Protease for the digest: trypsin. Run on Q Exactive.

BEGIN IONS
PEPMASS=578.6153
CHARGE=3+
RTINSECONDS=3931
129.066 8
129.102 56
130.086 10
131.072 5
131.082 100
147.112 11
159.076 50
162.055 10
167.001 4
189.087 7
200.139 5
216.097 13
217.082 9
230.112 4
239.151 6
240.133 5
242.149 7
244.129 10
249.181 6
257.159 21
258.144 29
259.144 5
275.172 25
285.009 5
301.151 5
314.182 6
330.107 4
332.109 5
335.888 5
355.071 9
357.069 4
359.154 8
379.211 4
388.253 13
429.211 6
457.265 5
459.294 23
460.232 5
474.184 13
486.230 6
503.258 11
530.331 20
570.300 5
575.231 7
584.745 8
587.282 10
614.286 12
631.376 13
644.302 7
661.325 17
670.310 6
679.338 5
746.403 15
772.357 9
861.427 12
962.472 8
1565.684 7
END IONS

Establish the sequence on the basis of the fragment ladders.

The precursor appears at m/z 578.6153 with charge 3+; its neutral mass is 1732.824 Da.

Beginning at water plus a proton (19.018), read the y ions from the C-terminus:
y1 147.112: +128.094 = K
y2 275.172: +128.060 = Q
y3 388.253: +113.081 = L/I
y4 459.294: +71.041 = A
y5 530.331: +71.037 = A
y6 631.376: +101.045 = T
y7 746.403: +115.027 = D
y8 861.427: +115.024 = D
y9 962.472: +101.045 = T
How far from the last y ion to MH+? 771.36 = an unassigned stretch

b fragments, read from the N-terminus, starting with one proton (1.007):
b2 159.076: +158.069 = a gap that may be A + S, or G + T (this step gives no order)
b3 216.097: +57.021 = G
b 587.282: +371.185 = an unassigned stretch
b 644.302: +57.020 = G
b 772.357: +128.055 = Q

Putting the steps together: <158.069>G<371.185>GQTDDTAALQK. This is not a full sequence. I and L are not distinguished.

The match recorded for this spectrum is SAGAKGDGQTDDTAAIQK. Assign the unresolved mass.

The gap of 158.069 is SA, calculated 158.069.
The gap of 371.185 is AKGD, calculated 371.180.
Whole peptide: calculated 1732.823 Da, measured 1732.824.

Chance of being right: 99%
Assignments:
147.112	y1
275.172	y2
388.253	y3
459.294	y4
530.331	y5
631.376	y6
746.403	y7
861.427	y8
962.472	y9
159.076	b2
216.097	b3
587.282	b7
644.302	b8
772.357	b9
129.102	y1-H2O
130.086	y1-NH3
258.144	y2-NH3
257.159	y5-NH3++
131.082	a2
129.066	internal AG
189.087	internal TD-CO
200.139	internal AK
217.082	internal TD
230.112	internal QT
242.149	internal IQ
244.129	internal TAA
301.151	internal KGD
314.182	internal GAKG
332.109	internal TDD
359.154	internal DTAA